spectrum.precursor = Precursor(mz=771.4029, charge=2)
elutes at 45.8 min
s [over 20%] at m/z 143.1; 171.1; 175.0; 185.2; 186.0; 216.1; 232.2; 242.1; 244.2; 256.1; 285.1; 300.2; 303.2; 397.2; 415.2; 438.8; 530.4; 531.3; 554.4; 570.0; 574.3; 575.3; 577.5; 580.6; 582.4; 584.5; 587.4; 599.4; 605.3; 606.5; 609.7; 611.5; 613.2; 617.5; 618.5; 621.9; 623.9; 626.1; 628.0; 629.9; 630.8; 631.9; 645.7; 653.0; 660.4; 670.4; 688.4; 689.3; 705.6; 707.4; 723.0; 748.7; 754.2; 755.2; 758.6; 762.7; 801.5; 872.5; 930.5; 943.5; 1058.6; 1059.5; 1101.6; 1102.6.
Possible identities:
- GLAAQGDGALASGGALGR	0.99
Molecular formula: C63H108N22O23
Bonds covered: 10 of 17
Order taken from the database: G1-L2, A4-Q5, G6-G8, G13-L16
Marked peaks: a2 = 143.1; b2 = 171.1; y1 = 175.0; y2 = 232.2; b3 = 242.1; y6 = 530.4; y7 = 617.5; y7 iso1 = 618.5; b8 = 670.4; y8 = 688.4; y8 iso1 = 689.3; precursor-H2O++ = 762.7; y9 = 801.5; y10 = 872.5; y13 = 1101.6

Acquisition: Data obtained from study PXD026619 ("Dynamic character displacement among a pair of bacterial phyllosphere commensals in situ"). Species listed for the study: Rhizobium sp. Leaf68 and Sphingomonas sp. Leaf257. The protease here was trypsin. Spectra were recorded on Orbitrap Fusion using HCD fragmentation. Fragment tolerance: 0.5 m/z.